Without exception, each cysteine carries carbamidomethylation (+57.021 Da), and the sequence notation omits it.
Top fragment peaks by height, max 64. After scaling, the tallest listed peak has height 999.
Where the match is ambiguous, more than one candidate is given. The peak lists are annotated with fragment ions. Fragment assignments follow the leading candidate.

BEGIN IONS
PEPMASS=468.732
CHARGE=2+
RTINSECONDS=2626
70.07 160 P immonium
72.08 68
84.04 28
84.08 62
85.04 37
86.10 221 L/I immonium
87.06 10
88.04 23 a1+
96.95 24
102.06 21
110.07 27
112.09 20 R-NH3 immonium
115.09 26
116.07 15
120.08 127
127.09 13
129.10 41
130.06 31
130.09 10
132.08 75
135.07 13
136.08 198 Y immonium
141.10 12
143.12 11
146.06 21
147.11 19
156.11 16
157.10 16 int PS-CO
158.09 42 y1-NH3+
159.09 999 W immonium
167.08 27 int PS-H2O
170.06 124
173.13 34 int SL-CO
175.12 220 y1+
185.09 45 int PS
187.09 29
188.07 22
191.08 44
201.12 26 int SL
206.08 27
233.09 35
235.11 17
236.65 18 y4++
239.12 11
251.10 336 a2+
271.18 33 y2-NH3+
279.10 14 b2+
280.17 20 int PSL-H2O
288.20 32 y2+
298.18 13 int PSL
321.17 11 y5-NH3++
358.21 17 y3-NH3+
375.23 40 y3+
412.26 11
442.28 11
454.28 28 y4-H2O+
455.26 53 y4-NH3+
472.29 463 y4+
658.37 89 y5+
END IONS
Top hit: DYWPSLR
Reliability: almost certain
Could also be: nothing close
Formula: C44H61N11O12
Monoisotopic mass: 935.4501 Da
Bond coverage: 5 of 6
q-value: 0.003
Cleavage: one end was not made by the enzyme

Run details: Protease: trypsin. Fragmentation by HCD.